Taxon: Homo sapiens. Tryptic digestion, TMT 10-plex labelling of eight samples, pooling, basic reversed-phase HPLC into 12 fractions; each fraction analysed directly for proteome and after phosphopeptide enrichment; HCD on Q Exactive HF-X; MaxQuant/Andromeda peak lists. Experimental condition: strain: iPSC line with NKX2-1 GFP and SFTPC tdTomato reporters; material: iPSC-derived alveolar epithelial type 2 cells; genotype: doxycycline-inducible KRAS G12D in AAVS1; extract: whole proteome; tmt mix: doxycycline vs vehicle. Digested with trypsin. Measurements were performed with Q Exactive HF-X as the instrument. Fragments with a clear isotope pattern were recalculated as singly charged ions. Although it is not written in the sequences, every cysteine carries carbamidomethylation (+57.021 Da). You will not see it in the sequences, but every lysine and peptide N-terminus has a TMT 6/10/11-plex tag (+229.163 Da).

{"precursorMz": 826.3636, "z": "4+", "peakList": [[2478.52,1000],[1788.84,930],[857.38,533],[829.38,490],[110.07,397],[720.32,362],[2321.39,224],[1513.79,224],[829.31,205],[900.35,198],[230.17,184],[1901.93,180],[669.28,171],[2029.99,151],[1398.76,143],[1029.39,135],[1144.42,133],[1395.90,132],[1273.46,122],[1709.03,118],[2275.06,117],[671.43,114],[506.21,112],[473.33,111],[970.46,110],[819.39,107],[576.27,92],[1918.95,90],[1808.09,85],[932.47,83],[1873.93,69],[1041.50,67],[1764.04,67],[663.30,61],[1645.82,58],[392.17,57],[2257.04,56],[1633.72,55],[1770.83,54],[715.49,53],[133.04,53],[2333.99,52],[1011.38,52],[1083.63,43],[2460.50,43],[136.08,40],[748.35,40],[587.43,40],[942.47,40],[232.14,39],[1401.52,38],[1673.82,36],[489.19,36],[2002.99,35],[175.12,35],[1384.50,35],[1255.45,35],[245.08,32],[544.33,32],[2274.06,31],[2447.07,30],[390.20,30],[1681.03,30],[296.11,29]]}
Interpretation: CGESGHLAKDCDLQEDEACYNCGR
Assignment confidence: high
PTMs: only the fixed ones
Precursor error: -0.3 ppm
Bonds covered: 22 of 23
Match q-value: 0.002
Protein: Isoform 4 of CCHC-type zinc finger nucleic acid binding protein (CNBP, P62633-4)
Position in protein: 57-80
Protein's organism: Homo sapiens
Marked peaks: immonium H (110.07); immonium C(cam) (133.04); immonium Y (136.08); y(1) (175.12); whole tag (230.17); y(2) (232.14); int(ED) (245.08); b(1) (390.20); y(3) (392.17); y(4)-NH3 (489.19); y(4) (506.21); int(AKD) (544.33); b(3) (576.27); b(4) (663.30); y(5) (669.28); b(5) (720.32); int(KDCD) (748.35); y(6) (829.31); a(6) (829.38); b(6) (857.38); y(7) (900.35); b(13)-H2O^2 (942.47); b(7) (970.46); y(8)-H2O (1011.38); y(8) (1029.39); b(8) (1041.50); y(9) (1144.42); y(10)-H2O (1255.45); y(10) (1273.46); y(11)-NH3 (1384.50); b(9) (1398.76); y(11) (1401.52); b(10) (1513.79); a(11) (1645.82); b(11) (1673.82); b(12)-H2O (1770.83); b(12) (1788.84); a(13) (1873.93); b(13) (1901.93); b(14) (2029.99); b(16)-NH3 (2257.04); b(16) (2274.06)